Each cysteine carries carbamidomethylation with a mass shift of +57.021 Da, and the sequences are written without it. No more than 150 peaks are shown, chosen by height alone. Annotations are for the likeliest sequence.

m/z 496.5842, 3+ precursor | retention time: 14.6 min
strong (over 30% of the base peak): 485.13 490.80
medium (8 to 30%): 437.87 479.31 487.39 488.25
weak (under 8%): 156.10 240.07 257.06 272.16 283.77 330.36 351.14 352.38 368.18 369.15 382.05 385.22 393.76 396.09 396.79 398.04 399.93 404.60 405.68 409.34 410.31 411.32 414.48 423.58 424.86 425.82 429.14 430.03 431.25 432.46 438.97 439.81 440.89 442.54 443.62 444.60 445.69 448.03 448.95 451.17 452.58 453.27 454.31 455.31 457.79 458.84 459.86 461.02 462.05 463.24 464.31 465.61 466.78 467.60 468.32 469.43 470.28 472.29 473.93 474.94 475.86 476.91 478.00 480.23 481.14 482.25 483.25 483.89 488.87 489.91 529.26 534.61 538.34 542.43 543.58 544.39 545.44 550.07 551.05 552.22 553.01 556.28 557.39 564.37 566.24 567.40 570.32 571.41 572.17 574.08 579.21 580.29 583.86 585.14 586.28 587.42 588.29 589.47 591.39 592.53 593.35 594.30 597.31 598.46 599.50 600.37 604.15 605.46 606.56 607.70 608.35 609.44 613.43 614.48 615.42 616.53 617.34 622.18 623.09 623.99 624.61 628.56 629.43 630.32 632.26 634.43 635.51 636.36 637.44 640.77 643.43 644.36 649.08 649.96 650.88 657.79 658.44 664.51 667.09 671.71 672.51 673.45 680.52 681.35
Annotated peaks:
566.24: y5
437.87: y8++
488.25: y9++
479.31: y9-H2O++
490.80: p-H2O+++
567.40: y5 13C
Possible sequences:
- QQQQTGNHPITVH [confident]
PTMs: none | Chemical formula: C62H98N22O21 | Intensity explained: 29% | Bond coverage: 3 of 12 | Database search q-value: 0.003 | Observed mass: 1486.731 Da | Peptide ends: one end was not made by the enzyme | Order not shown by the fragments: G6-H8, P9-H13

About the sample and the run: Sample details: run type: standard; material: synthetic tryptic peptide pool. Spectra were acquired by CID fragmentation; the instrument was Orbitrap Fusion ETD. The fragment scans are low resolution (about ±0.5 m/z). These are synthetic peptides, not a digest.